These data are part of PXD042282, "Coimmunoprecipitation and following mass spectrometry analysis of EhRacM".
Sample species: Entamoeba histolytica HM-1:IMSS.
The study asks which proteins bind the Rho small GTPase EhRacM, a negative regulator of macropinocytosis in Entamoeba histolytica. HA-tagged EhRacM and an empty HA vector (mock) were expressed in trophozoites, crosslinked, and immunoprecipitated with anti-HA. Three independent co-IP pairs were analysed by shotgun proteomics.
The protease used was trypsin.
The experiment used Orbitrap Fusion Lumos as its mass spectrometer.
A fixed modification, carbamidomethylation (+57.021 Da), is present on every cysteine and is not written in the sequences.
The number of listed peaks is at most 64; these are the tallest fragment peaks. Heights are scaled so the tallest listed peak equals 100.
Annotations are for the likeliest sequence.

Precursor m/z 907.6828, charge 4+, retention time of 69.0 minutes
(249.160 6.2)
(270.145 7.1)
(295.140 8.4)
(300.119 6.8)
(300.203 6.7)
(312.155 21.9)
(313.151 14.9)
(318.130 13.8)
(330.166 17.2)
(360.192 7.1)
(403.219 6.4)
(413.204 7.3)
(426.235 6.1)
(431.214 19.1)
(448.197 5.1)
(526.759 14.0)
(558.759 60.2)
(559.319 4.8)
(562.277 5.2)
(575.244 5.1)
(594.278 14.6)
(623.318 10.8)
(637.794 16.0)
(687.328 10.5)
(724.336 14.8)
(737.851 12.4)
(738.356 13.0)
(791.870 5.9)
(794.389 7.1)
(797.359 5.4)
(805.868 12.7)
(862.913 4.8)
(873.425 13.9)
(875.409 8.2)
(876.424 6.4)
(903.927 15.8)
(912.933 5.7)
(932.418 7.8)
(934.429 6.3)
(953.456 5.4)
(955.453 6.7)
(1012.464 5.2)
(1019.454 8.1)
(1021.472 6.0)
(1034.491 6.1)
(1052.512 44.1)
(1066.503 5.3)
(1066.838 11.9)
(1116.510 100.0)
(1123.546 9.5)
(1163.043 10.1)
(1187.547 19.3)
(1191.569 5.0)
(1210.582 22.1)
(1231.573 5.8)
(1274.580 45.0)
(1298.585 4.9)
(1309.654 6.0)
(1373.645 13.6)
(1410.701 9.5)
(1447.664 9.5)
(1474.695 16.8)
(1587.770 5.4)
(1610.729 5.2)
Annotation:
295.140 internal TPN-18
300.119 internal TDT-18
312.155 b3-18
313.151 internal TPN
318.130 internal TDT
330.166 b3
403.219 a4
413.204 b4-18
426.235 internal PNTL
431.214 b4
448.197 internal FYH
526.759 y10-64^2+
558.759 y10^2+
559.319 y5-64
562.277 y11-64^2+
575.244 internal PADYQ
594.278 y11^2+
623.318 y5
637.794 y12^2+
687.328 y13^2+
737.851 y14^2+
738.356 y14^2+ iso1
794.389 y15^2+
875.409 y7
932.418 y8
955.453 y9-64
1012.464 b17-17^2+
1019.454 y9
1052.512 y10-64
1066.503 y28^3+
1066.838 y28^3+ iso1
1116.510 y10
1123.546 y11-64
1163.043 y21^2+
1187.547 y11
1210.582 y12-64
1231.573 y22^2+
1274.580 y12
1309.654 y13-64
1373.645 y13
1410.701 y14-64
1474.695 y14
1587.770 y15
Proposed sequence: LTDTPNTLFYHPADYQYLTVSAPSGHDM[Oxidation]STIR
ID confidence: 99%
Molecular formula: C161H239N41O53S
Backbone bonds with an ion: 14 of 31
Order not fixed by the main ion series: L1-D3, P5-Y10, P12-Y17, H26-D27, M28-R32